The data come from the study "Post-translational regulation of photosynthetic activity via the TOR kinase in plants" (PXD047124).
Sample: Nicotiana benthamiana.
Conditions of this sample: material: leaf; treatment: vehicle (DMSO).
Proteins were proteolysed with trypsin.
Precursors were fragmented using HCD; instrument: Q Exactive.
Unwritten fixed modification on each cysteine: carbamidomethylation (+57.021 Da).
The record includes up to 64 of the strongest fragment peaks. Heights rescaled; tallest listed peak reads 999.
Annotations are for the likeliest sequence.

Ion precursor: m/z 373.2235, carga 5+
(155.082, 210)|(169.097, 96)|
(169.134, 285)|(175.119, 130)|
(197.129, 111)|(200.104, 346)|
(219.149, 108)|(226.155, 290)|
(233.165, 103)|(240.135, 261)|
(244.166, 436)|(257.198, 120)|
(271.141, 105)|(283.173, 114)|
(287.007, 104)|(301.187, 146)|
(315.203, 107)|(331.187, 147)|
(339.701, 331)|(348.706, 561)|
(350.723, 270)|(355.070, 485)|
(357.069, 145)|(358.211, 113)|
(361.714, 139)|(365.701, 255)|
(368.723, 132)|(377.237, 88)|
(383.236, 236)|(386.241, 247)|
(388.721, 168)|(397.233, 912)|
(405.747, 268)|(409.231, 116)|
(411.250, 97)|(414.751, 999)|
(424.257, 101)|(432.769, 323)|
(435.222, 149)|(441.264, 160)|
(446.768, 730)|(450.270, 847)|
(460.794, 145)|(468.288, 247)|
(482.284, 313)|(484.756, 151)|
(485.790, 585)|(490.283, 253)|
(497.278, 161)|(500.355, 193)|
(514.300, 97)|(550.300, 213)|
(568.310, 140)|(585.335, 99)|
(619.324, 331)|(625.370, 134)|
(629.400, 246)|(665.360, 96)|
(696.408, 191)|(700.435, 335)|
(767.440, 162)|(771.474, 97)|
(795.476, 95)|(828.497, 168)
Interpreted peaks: internal PA (169.10), internal PV-CO (169.13), internal PV (197.13), internal AAG (200.10), b2 (226.16), b5-H2O++ (240.14), y2 (244.17), internal KK (257.20), internal AAGA (271.14), y5++ (315.20), b7-H2O++ (339.70), b7++ (348.71), y6++ (350.72), y7-H2O++ (377.24), y7++ (386.24), b8-NH3++ (388.72), b8++ (397.23), y8-H2O++ (405.75), y8++ (414.75), y9-H2O++ (441.26), b9++ (446.77), y9++ (450.27), b10++ (482.28), y10++ (485.79), b5 (497.28), y4 (500.36), internal PAAEKA (568.31), b6 (625.37), y5 (629.40), b7 (696.41), y6 (700.44), y7 (771.47), y8 (828.50)
ID: KPAAEKAPVAAGAAEKKPK - near certain, 99%
Formula: C83H144N24O24
Calculated monoisotopic mass: 1861.0785 Da
Error: +1.4 ppm
Bonds covered: 13 of 18
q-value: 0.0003
Order not shown by the fragments: K1-P2, A3-E5, P18-K19